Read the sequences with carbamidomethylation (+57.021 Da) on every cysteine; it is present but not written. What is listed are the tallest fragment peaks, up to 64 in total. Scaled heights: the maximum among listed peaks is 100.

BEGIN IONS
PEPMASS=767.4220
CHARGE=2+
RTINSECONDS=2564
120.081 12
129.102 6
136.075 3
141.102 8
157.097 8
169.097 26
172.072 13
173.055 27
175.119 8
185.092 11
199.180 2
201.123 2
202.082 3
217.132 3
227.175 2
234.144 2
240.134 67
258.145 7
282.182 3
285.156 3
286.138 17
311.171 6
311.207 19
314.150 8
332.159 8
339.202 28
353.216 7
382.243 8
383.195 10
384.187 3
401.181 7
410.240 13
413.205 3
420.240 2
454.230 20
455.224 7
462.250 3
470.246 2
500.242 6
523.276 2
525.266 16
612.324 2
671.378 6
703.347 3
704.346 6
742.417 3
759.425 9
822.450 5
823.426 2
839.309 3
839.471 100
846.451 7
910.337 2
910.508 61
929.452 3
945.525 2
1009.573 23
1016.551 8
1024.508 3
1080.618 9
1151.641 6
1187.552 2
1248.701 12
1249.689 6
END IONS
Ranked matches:
#1 [Carbamyl]-ELPAAVAPAGPASLAR	0.99
PTMs: carbamylation on the N-terminus
Bond coverage: 10 of 15
From protein: 6-phosphogluconolactonase (PGLS, O95336)
Precursor neutral mass: 1532.829 Da
Residues whose order the peaks leave open: G10-A15
Peak annotations:
mz,ion
175.119,y1
671.378,y7
742.417,y8
839.471,y9
420.240,y9 2+
910.508,y10
1009.573,y11
1080.618,y12
1151.641,y13
1248.701,y14
173.055,b1
286.138,b2
383.195,b3
454.230,b4
525.266,b5
822.450,y9-NH3
258.145,a2
141.102,internal PA-CO
169.097,internal PA
201.123,internal SL
240.134,internal PAA
282.182,internal LPA
339.202,internal PAAV
353.216,internal LPAA
410.240,internal PAAVA

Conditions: Sample from Homo sapiens. Recorded for this sample: material: lung tissue; clinical group: adjacent non-tumor lung; method: label-free LC-MS/MS, Q Exactive, basic reversed-phase fractionation; fraction: bRPLC fraction 04. Digested with trypsin. Peptides were fragmented with HCD.